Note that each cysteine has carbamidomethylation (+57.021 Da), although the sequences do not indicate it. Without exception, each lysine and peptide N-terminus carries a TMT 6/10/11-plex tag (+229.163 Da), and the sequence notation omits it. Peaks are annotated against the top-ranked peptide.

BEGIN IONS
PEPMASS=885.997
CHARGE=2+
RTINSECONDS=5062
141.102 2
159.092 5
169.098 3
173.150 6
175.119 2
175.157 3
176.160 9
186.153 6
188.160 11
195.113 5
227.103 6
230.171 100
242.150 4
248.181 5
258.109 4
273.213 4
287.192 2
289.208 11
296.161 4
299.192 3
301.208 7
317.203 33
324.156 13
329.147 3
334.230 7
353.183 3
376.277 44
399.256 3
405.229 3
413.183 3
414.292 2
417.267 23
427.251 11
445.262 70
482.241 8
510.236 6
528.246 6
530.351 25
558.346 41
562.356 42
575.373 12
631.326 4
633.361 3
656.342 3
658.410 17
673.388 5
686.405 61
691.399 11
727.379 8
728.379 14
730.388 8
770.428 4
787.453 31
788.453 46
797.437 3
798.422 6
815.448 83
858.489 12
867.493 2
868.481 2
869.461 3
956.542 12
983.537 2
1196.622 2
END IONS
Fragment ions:
376.277,y1 +K
562.356,y2 +W
691.399,y3 +E
788.453,y4 +P
956.542,y6 +AP
317.203,b1 +S
445.262,b2 +Q
558.346,b3 +L
686.405,b4 +Q
815.448,b5 +E
983.537,b7 +AP
673.388,y3-H2O
867.493,y5-H2O
1196.622,y8-NH3
427.251,b2-H2O
797.437,b5-H2O
798.422,b5-NH3
868.481,b6-H2O
869.461,b6-NH3
289.208,a1
417.267,a2
530.351,a3
658.410,a4
787.453,a5
141.102,internal AP-CO
169.098,internal AP
195.113,internal PP
227.103,internal PE
242.150,internal QL
258.109,internal QE
324.156,internal PPE
329.147,internal QEA
413.183,internal PEW
510.236,internal PPEW
159.092,W immonium
230.171,intact tag
Peptide: SQLQEAPPEWK (confident, 99%)
Mods: only the fixed ones
Elemental formula: C75[13C]8H129N17[15N]2O23
Intensity explained: 82%
Bonds covered: 9 of 10
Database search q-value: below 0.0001
Protein: Fibrinogen alpha chain (Fga, E9PV24)
Observed mass: 1769.979 Da
Order not fixed by the main ion series: A6-P7

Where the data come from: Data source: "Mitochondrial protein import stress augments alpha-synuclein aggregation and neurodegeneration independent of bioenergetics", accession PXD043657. Species: Mus musculus. Conditions of this sample: material: spinal cord, Triton X-100 insoluble fraction; extract: 0.5% Triton X-100 insoluble fraction. Proteins were proteolysed with trypsin. MS/MS acquired on Orbitrap Fusion Lumos.